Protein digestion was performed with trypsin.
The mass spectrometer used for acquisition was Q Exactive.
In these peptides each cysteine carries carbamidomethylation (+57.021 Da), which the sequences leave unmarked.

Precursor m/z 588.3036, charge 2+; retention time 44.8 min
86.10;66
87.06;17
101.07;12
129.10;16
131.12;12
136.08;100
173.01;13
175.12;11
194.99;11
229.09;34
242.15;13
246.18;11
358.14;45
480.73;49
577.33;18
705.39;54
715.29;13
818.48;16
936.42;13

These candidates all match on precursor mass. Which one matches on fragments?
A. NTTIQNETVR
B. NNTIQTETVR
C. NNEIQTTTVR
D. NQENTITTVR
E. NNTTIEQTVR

Answer: C

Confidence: 0.99
Annotation:
86.10  Imm-L/I
87.06  a(1)
101.07  Imm-Q
175.12  y(1)
229.09  b(2)
242.15  int. IQ
358.14  b(3)
577.33  y(5)
705.39  y(6)
818.48  y(7)